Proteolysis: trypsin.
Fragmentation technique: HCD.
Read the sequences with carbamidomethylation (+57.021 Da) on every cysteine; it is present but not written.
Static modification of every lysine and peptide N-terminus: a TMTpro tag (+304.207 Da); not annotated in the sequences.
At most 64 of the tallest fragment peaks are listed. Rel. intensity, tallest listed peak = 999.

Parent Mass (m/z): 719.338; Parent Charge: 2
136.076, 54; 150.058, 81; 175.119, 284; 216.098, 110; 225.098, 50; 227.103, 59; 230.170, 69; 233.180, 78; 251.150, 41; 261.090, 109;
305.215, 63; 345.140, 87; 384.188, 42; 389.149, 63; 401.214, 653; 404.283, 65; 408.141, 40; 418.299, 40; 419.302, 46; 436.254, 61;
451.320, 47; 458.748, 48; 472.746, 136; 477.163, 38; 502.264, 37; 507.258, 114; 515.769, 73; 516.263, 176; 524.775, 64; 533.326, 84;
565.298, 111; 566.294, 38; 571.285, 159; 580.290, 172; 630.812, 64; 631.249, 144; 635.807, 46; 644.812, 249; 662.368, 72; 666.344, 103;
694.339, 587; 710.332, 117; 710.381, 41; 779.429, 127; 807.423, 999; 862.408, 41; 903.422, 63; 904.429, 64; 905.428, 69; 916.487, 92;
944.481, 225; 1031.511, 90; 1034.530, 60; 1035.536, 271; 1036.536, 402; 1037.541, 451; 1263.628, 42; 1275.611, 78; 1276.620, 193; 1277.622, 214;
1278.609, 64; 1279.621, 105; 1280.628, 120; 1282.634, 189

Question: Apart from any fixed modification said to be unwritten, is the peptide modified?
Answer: No, there is none to report.

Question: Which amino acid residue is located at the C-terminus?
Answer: Methionine (M).

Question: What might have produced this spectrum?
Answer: MEELHSQEM
Match probability: 99%

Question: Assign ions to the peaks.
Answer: 807.42 = b(4); 694.34 = b(3); 644.81 = b(8)²⁺; 944.48 = b(5); 516.26 = b(6)²⁺; 580.29 = b(7)²⁺; 571.29 = b(7)-H2O²⁺; 631.25 = y(5); 472.75 = b(5)²⁺; 779.43 = a(4); 710.33 = prec-H2O²⁺; 507.26 = b(6)-H2O²⁺; 565.30 = b(2); 216.10 = internal SQ; 261.09 = y(2)-H2O; 666.34 = a(3); 916.49 = a(5); 1031.51 = b(6); 345.14 = internal SQE; 150.06 = y(1); 305.22 = cleaved tag; 389.15 = y(3)-H2O; 436.25 = b(1); 225.10 = internal HS; 635.81 = b(8)-H2O²⁺; 251.15 = internal LH; 477.16 = y(4)-NH3